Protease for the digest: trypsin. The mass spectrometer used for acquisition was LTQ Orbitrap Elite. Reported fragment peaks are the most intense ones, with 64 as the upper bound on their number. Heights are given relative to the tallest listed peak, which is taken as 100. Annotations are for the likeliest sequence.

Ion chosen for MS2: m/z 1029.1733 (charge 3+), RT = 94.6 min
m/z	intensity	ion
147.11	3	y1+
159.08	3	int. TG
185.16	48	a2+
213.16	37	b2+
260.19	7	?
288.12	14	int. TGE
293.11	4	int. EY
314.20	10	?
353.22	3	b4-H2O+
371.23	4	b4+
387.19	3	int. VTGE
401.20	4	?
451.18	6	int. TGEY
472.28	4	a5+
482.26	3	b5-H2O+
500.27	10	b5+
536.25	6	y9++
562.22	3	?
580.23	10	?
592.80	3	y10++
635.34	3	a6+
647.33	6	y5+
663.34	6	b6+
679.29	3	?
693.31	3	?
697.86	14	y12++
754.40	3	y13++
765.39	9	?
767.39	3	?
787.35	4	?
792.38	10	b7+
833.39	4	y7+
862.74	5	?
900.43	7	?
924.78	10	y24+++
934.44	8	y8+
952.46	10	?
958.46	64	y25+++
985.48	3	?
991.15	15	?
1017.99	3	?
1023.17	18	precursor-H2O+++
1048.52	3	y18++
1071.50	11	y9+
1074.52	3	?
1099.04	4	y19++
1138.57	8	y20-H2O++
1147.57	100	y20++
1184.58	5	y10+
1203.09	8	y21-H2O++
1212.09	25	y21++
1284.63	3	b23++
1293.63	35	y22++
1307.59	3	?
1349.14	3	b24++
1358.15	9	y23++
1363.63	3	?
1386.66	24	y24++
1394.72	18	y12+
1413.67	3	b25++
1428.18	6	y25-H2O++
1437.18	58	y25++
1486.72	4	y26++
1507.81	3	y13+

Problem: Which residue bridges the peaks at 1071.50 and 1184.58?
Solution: The spacing comes out at 113.08. That corresponds to leucine or isoleucine (L/I), residue mass 113.08.

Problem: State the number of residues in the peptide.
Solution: Residues: 27.

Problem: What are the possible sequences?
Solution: IVTGEYEPTDEESKLPIIHTADEEELK - secure, 99%